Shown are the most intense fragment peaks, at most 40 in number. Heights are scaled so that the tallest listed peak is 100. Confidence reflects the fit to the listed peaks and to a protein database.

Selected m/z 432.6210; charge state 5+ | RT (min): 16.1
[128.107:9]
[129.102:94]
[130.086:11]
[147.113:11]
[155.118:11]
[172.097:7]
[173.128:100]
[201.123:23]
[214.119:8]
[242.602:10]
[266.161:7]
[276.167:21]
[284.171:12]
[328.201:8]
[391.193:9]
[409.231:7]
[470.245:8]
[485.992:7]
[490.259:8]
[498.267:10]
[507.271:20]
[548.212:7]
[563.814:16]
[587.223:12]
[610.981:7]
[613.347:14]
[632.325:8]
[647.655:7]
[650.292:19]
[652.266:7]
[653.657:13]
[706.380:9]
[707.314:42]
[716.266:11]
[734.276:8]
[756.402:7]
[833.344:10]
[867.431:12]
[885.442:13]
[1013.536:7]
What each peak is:
129.102 → y_1-H2O
130.086 → y_1-NH3
147.113 → y_1
173.128 → a_2
201.123 → b_2
266.161 → y_2-H2O
284.171 → y_2
409.231 → y_10^3
498.267 → y_8-H2O^2
507.271 → y_8^2
548.212 → int(EM[Oxidation]RD)
563.814 → y_9^2
613.347 → y_10^2
653.657 → y_16^3
706.380 → y_12^2
756.402 → y_6
867.431 → y_7-H2O
885.442 → y_7
1013.536 → y_8
Peptide: TVEM[Oxidation]RDGEVIKESKQEHK
Reliability: 99%
PTMs: oxidation on M4
Chemical formula: C89H151N27O33S
Cleavages seen: 9 of 17
Protein match: Glial fibrillary acidic protein (GFAP, P14136)
Position in protein: 412-429
Taxon: Homo sapiens
Stretches of unproven order: T1-V2, E3-D6, G7-E8, S13-E16

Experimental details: Sample source (organism): Homo sapiens. Conditions of this sample: clinical group: histologically normal; time: adult; material: spinal cord; extract: basic reversed-phase peptide fractionation; method: basic reversed-phase fractionation, LTQ Orbitrap Elite; fraction: 15. The proteins had been digested by trypsin. Fragmented using HCD.